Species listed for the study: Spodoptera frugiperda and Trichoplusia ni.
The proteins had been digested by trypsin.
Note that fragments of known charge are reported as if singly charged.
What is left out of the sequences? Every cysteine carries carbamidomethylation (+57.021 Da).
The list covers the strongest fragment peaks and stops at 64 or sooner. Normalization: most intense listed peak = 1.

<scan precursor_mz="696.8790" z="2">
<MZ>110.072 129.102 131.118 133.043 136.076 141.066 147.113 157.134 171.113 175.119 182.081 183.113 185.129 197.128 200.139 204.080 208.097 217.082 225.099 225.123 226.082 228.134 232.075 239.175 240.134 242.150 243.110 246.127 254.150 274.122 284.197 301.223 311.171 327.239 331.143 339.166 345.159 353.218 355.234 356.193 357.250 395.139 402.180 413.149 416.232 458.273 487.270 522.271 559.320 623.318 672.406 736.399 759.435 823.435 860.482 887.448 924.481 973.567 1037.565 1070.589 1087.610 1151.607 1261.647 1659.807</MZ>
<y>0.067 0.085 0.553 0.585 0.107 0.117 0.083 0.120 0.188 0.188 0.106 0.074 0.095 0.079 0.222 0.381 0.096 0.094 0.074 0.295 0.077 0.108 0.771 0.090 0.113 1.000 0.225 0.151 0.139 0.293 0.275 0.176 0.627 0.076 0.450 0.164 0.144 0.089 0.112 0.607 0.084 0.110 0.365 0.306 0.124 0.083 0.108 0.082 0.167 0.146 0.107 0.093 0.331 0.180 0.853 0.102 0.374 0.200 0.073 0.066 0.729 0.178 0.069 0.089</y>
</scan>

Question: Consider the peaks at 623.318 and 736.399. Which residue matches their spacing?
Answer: Gap of 113.081 observed, consistent with residue mass 113.084 for leucine or isoleucine (L/I).

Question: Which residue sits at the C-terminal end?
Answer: R, arginine.

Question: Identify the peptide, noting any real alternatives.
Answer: IQNITSLTSIM[Oxidation]R
Chance of being right: 99%

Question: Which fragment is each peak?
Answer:
y1+: 175.119
b2-NH3+: 225.123
b2+: 242.150
b3-NH3+: 339.166
b3+: 356.193
y4-CH4SO+: 458.273
y4+: 522.271
y5-CH4SO+: 559.320
y5+: 623.318
y6-CH4SO+: 672.406
y6+: 736.399
y7-CH4SO+: 759.435
y7+: 823.435
y8-CH4SO+: 860.482
y8+: 924.481
y9-CH4SO+: 973.567
y9+: 1037.565
y10-CH4SO+: 1087.610
y10+: 1151.607
y11-H2O+: 1261.647

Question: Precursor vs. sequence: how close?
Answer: The theoretical value, m/z 696.8794, yields a relative error of -0.6 ppm.